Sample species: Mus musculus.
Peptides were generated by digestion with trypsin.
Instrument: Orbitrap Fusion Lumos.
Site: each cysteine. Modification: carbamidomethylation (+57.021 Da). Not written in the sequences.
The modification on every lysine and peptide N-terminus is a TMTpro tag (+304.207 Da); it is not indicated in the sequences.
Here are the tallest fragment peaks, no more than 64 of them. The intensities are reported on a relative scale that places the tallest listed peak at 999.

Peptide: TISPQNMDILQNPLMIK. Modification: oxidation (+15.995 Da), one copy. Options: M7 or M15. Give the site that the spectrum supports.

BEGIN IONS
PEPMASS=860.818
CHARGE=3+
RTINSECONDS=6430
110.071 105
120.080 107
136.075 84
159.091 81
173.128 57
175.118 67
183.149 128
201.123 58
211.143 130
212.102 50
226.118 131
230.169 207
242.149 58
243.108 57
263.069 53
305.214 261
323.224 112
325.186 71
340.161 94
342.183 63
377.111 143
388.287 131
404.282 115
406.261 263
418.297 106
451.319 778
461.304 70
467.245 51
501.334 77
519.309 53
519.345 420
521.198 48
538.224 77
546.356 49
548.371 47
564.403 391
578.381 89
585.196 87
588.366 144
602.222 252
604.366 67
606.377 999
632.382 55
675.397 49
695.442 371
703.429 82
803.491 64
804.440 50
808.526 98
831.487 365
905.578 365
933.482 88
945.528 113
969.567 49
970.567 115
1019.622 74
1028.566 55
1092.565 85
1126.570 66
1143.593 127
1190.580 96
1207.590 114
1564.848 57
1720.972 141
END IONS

The location is M7: TISPQNM(+15.99)DILQNPLMIK. The ion evidence from y3 at 695.442, y5 at 905.578 and b8 at 1207.590 matches a modified M7 and not a modification on M15.

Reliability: 0.99
Peak labels:
451.319 y1
564.403 y2
695.442 y3
808.526 y4
905.578 y5
1019.622 y6
406.261 b1
519.345 b2
606.377 b3
703.429 b4
831.487 b5
945.528 b6
1092.565 b7
1207.590 b8
501.334 b2-H2O
588.366 b3-H2O
1028.566 b7-CH4SO
1143.593 b8-CH4SO
578.381 a3
803.491 a5
173.128 internal-IS-CO
183.149 internal-PL-CO
201.123 internal-IS
211.143 internal-PL
212.102 internal-NP
226.118 internal-PQ
242.149 internal-LQ
243.108 internal-QN
263.069 internal-M(+15.99)D
325.186 internal-NPL
340.161 internal-PQN
342.183 internal-PLM
377.111 internal-NM(+15.99)D
602.222 internal-PQNM(+15.99)D
305.214 cleaved tag